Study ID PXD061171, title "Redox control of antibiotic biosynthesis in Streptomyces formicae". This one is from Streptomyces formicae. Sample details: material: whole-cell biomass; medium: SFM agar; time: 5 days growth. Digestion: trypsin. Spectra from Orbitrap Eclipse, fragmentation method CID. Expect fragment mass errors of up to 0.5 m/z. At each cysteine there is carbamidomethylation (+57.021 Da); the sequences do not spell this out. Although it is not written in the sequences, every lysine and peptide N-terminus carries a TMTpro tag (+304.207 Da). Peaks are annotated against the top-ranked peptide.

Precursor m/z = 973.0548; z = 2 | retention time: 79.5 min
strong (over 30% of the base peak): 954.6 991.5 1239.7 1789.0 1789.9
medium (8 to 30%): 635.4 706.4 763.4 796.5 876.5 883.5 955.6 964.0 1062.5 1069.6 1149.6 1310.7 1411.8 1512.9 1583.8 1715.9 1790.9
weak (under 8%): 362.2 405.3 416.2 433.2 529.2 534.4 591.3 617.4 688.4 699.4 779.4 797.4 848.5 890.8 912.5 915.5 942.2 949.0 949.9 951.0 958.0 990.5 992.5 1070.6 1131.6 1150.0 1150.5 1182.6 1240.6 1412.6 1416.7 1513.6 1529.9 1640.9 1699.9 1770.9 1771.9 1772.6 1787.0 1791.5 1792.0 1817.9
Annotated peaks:
416.2  y4
529.2  y5
699.4  y7
796.5  y8
883.5  y9
954.6  y10
1069.6  y11
1182.6  y12
1239.7  y13
1310.7  y14
1411.8  y15
1512.9  y16
1583.8  y17
362.2  b1
433.2  b2
534.4  b3
635.4  b4
706.4  b5
763.4  b6
876.5  b7
991.5  b8
1062.5  b9
1149.6  b10
1416.7  b13
1529.9  b14
1699.9  b16
1770.9  b17
779.4  y8-NH3
617.4  b4-H2O
688.4  b5-H2O
1131.6  b10-H2O
405.3  a2
848.5  a7
964.0  prec-H2O^2
797.4  y8 13C
955.6  y10 13C
992.5  b8 13C
1070.6  y11 13C
1240.6  y13 13C
1412.6  y15 13C
1771.9  b17 13C
Leading candidate: GATTAGLDASPGLLGIAR
How sure: 0.99
Chemical formula: C78[13C]7H146N22[15N]2O27
Theoretical neutral mass: 1944.0965 Da
Share of listed intensity explained: 71%
Backbone bonds with an ion: 15 of 17
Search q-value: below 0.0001
Organism: Streptomyces formicae
Observed mass: 1944.095 Da
Order not shown by the fragments: G12-L13, G15-I16